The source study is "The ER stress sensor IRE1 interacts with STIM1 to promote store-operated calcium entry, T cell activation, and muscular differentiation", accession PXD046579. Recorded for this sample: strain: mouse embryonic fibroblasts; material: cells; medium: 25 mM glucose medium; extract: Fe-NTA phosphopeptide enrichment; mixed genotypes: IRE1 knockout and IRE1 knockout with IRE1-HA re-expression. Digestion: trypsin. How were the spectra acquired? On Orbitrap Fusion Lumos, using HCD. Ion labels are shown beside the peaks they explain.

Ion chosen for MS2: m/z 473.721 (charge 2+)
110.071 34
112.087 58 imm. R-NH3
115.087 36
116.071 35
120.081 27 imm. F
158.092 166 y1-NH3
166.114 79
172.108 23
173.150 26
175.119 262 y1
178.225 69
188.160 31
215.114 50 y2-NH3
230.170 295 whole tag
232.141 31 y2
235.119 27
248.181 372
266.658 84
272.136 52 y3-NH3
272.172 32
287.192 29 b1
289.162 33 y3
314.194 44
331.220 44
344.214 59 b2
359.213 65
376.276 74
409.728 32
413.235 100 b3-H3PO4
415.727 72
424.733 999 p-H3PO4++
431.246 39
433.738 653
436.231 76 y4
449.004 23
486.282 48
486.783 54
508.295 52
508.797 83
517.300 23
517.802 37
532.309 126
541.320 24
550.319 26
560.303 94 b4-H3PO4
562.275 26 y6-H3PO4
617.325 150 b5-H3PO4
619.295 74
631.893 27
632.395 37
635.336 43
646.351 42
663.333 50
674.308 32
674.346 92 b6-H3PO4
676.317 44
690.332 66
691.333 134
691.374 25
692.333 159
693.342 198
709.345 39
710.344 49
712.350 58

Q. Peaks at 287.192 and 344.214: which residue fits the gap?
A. The distance between the peaks is 57.022, which fits the residue mass of glycine (G), 57.021.

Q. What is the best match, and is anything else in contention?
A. [TMT6plex]-GGS[Phospho]FGGR (prob. 0.99)

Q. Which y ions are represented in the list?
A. y1, y2, y3 and y4.

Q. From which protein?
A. Heterogeneous nuclear ribonucleoprotein A3 (Hnrnpa3, Q8BG05), residues 349 to 355; it is shared, with other genes numbering 1.

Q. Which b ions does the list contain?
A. b1 and b2.

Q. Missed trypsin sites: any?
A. No.